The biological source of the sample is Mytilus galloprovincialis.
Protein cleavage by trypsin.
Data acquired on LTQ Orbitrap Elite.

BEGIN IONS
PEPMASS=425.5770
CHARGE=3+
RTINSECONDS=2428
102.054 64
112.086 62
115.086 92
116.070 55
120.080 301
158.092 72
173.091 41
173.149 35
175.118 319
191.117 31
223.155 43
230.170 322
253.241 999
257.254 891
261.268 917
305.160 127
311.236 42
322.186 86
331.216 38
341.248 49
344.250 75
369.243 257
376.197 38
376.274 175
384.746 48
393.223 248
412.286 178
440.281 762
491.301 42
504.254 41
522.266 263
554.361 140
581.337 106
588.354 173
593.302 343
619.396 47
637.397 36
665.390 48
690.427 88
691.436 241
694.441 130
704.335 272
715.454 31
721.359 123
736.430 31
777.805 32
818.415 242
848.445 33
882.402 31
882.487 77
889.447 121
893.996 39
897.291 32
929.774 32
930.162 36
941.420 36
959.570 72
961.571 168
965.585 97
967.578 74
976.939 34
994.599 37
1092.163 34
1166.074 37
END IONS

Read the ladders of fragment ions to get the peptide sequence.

In neutral form, the 3+ precursor at m/z 425.5770 has a mass of 1273.709 Da.

From a start of water plus a proton (19.018), the y ions read from the C-terminal end:
y1 175.118: +156.100 = R
y2 322.186: +147.068 = F
y3 393.223: +71.037 = A
y4 522.266: +129.043 = E
y5 593.302: +71.036 = A
y6 721.359: +128.057 = Q
y7 818.415: +97.056 = P
y8 889.447: +71.032 = A
What remains between the final y ion and the whole peptide (MH+)? 385.27 = R with the terminal +229.16

Stepping through the b ions from the N-terminus, beginning from a proton (1.007):
b ion 554.361: +553.354 = a gap, left open
b ion 882.487: +328.126 = a gap, left open
The whole peptide (MH+ - H2O) lies 374.22 above the last b ion, matching a gap, left open

Record: peptide (tmt)-RAPQAEAFR, matched; mass 1273.709 Da, calculated.

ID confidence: 99%
Labelled peaks:
102.054 E immonium
112.086 R-NH3 immonium
120.080 F immonium
158.092 y1-NH3
175.118 y1
230.170 whole tag
305.160 y2-NH3
322.186 y2
376.197 y3-NH3
393.223 y3
440.281 b2-NH3
504.254 y4-H2O
522.266 y4
554.361 b3
593.302 y5
665.390 b4-NH3
704.335 y6-NH3
721.359 y6
736.430 b5-NH3
818.415 y7
882.487 b6
889.447 y8